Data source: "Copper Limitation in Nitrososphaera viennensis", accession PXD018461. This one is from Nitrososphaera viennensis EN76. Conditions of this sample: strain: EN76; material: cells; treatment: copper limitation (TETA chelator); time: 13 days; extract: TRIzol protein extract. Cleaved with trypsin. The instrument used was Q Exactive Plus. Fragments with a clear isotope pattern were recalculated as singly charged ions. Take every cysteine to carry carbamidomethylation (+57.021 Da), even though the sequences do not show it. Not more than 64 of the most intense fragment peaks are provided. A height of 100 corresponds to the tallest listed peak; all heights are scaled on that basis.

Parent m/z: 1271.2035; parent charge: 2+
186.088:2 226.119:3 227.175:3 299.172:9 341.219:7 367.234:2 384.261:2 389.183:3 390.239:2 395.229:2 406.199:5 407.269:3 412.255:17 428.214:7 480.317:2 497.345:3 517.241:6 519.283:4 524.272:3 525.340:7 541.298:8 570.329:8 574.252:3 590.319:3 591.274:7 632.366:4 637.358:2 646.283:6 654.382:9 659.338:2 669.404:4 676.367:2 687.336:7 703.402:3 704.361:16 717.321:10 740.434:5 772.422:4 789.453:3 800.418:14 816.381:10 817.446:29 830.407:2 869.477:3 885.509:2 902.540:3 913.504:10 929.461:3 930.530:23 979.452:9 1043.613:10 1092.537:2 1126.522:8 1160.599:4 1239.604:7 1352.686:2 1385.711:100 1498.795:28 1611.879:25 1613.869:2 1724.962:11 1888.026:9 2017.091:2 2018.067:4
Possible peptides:
* LINALEYIIIPQYQEAVYFIK: 99%
Mods: none | Chemical formula: C124H189N25O32 | Calculated mass: 2540.3930 Da | Mass error: -0.2 ppm | Matched intensity: 77% | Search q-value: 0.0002 | Protein match: A-type ATP synthase subunit D (atpD, A0A060HTX6) | Taxon: Nitrososphaera viennensis | Order taken from the database: P11-Q12, Y13-Q14, F19-K21
Assignments: 407.269 [y3], 570.329 [y4], 669.404 [y5], 740.434 [y6], 869.477 [y7], 1160.599 [y9], 1385.711 [y11], 1498.795 [y12], 1611.879 [y13], 1724.962 [y14], 1888.026 [y15], 227.175 [b2], 341.219 [b3], 412.255 [b4], 525.340 [b5], 654.382 [b6], 817.446 [b7], 930.530 [b8], 1043.613 [b9], 390.239 [y3-17], 395.229 [b4-17], 637.358 [b6-17], 800.418 [b7-17], 913.504 [b8-17], 384.261 [a4], 497.345 [a5], 789.453 [a7], 902.540 [a8], 186.088 [internal-NA], 226.119 [internal-PQ], 299.172 [internal-INA], 389.183 [internal-PQY], 406.199 [internal-LEY], 428.214 [internal-NALE], 517.241 [internal-PQYQ], 519.283 [internal-LEYI], 646.283 [internal-PQYQE], 717.321 [internal-PQYQEA]